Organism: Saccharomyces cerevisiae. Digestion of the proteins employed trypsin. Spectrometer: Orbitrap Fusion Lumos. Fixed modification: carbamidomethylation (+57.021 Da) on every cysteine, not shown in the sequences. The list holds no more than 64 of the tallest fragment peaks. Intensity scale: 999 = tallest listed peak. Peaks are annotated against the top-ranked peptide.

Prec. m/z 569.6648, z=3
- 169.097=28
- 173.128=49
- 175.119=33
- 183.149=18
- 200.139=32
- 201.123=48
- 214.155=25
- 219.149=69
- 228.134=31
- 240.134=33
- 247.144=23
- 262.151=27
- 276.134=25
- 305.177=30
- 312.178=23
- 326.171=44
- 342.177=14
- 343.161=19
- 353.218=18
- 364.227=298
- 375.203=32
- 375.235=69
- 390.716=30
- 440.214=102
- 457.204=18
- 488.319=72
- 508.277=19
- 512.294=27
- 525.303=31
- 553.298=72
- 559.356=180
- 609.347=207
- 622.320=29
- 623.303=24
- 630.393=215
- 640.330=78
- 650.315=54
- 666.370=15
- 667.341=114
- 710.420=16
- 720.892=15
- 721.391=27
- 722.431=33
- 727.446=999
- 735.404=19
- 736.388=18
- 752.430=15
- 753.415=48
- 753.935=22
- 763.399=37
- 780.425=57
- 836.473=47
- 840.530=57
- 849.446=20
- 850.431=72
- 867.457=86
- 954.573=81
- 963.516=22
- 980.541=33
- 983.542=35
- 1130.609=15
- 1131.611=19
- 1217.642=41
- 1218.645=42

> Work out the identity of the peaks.
internal PA at 169.097, a2 at 173.128, y1 at 175.119, internal NI-CO at 200.139, b2 at 201.123, internal NI at 228.134, internal PAA at 240.134, y2 at 262.151, internal PLD at 326.171, internal NIN at 342.177, internal LDN at 343.161, internal LPAA at 353.218, y7++ at 364.227, y3 at 375.235, internal PLDN at 440.214, internal DNIN at 457.204, y4 at 488.319, b5-H2O at 508.277, internal PLDNI at 553.298, y5 at 559.356, b6-H2O at 622.320, b6-NH3 at 623.303, y6 at 630.393, b6 at 640.330, internal PLDNIN at 667.341, y7-NH3 at 710.420, y7 at 727.446, b7-H2O at 735.404, b7-NH3 at 736.388, b7 at 753.415, y14++ at 753.935, y8 at 840.530, b8-H2O at 849.446, b8-NH3 at 850.431, b8 at 867.457, y9 at 954.573, b9-NH3 at 963.516, b9 at 980.541, b11-NH3 at 1131.611

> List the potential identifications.
LSPLDNINLPAALLSR
Confidence in the match: confident, 99%
Next best: -

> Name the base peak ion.
m/z 727.446 = y7; the last 7 residues (PAALLSR), charge 1+.

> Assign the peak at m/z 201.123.
Peak m/z 201.123 -> b2: the first 2 residues (LS), charge 1+.

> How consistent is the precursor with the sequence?
The mass error is -0.1 ppm, as the calculated m/z is 569.6648.